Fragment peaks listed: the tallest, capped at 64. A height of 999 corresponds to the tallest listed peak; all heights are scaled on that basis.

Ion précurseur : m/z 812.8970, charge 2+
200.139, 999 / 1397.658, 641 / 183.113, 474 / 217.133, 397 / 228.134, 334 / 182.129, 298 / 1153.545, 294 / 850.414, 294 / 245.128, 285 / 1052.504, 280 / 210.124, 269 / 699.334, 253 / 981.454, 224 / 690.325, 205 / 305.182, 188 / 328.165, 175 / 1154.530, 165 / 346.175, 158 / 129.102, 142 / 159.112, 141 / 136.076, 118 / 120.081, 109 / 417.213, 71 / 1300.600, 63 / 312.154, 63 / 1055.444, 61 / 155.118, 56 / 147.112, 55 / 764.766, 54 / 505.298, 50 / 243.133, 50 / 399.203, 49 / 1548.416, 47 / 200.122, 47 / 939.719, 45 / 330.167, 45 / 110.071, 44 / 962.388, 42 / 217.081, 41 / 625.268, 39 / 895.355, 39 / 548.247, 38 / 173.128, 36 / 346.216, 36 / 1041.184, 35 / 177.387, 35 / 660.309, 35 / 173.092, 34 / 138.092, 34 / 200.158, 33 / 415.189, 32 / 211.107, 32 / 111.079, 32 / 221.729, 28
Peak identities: 120.081 is F immonium; 129.102 is y1-H2O; 147.112 is y1; 173.092 is internal TA; 200.139 is a2; 210.124 is b2-H2O; 211.107 is b2-NH3; 217.081 is internal SE; 217.133 is internal PF-CO; 228.134 is b2; 245.128 is internal PF; 305.182 is y3; 312.154 is internal ESI-H2O; 328.165 is internal PFT-H2O; 330.167 is internal ESI; 346.175 is internal PFT; 417.213 is internal PFTA; 505.298 is y5; 690.325 is y13-H2O++; 699.334 is y13++; 850.414 is y8; 981.454 is y9; 1153.545 is y11; 1300.600 is y12; 1397.658 is y13
Best hit: QVPFTAMSEESISAK
How sure: high
Modified residues: none; Formula: C70H113N17O25S; Calculated monoisotopic mass: 1623.7814 Da; Error: -1.2 ppm; Explained intensity: 69%; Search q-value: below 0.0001; Protein: DNA mismatch repair protein Msh2 (Msh2, P43247); Protein positions: 893-907; Protein's organism: Mus musculus; Order taken from the database: Q1-V2, T5-A6, S8-E10, S11-I12, S13-A14

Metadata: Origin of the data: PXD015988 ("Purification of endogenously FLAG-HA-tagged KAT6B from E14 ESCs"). Source species: Mus musculus. Experimental condition: strain: E14 embryonic stem cells; material: nuclear extract; genotype: endogenous N-terminal FLAG-HA-tagged Kat6b; treatment: FLAG affinity purification, bait KAT6B; extract: anti-FLAG pull-down eluate, in-gel trypsin digest. The digest was prepared with trypsin. Acquired on Orbitrap Fusion Lumos with HCD.